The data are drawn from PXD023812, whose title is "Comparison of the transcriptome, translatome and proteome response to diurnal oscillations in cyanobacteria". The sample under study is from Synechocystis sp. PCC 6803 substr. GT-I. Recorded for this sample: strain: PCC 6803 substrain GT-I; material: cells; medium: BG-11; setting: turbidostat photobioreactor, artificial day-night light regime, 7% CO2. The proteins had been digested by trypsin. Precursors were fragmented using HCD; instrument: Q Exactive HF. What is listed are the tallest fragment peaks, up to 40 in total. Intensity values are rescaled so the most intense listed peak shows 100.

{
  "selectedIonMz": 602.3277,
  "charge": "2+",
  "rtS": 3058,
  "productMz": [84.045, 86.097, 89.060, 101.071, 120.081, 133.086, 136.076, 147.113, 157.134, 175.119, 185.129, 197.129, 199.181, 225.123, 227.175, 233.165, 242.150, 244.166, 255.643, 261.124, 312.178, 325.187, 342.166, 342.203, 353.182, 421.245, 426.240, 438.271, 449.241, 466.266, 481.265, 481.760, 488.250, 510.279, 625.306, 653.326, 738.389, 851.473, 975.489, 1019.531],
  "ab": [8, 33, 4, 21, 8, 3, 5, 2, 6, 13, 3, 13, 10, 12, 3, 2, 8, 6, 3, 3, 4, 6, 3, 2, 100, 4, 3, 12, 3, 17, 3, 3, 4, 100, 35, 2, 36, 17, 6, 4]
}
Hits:
1) [-17.0265]-QLQILDPTHR (confidence 99%)
Precursor mass error: +0.1 ppm | Bond coverage: 7 of 9 | Residues whose order the peaks leave open: Q1-L2, P7-T8
Annotation:
| m/z | ion |
|---|---|
| 84.05 | a1 |
| 86.10 | Imm-L/I |
| 101.07 | Imm-Q |
| 175.12 | y1 |
| 197.13 | a2 |
| 199.18 | int. IL-28 |
| 225.12 | b2 |
| 227.18 | int. IL |
| 242.15 | int. LQ |
| 312.18 | y2 |
| 325.19 | a3 |
| 342.20 | int. ILD |
| 353.18 | b3 |
| 426.24 | y7^2+ |
| 438.27 | a4 |
| 449.24 | b4-17 |
| 466.27 | b4 |
| 481.27 | y8-18^2+ |
| 481.76 | y8-17^2+ |
| 510.28 | y4 |
| 625.31 | y5 |
| 738.39 | y6 |
| 851.47 | y7 |